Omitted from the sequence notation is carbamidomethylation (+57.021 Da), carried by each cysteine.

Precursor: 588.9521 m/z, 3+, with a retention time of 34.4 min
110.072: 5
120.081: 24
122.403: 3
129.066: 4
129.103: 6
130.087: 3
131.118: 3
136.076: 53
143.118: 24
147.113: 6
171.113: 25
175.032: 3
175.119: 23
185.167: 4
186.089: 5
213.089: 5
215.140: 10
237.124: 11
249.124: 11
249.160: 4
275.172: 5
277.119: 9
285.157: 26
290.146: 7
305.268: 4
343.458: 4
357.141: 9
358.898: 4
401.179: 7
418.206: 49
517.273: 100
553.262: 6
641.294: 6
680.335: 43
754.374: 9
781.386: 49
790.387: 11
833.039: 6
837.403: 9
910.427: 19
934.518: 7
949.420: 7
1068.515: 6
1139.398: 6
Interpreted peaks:
175.119,y1 +R
290.146,y2 +D
418.206,y3 +Q
517.273,y4 +V
680.335,y5 +Y
781.386,y6 +T
910.427,y7 +E
171.113,b2 +VA
285.157,b3 +N
641.294,b7
754.374,b8 +L
401.179,y3-NH3
143.118,a2
186.089,internal AN
215.140,internal LT
357.141,internal PSGN[Deamidated]
136.076,immonium Y
Call: VANPSGN[Deamidated]LTETYVQDR - 0.95
Elemental formula: C74H117N21O29; Calculated mass: 1763.8326 Da; Intensity explained: 72%; Cleavages seen: 11 of 15; Taxon: Homo sapiens; Observed mass: 1763.834 Da; Residues the ladder does not order: V1-A2, P4-N7

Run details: Species: Homo sapiens. Digestion of the proteins employed trypsin. Spectra were acquired by HCD fragmentation.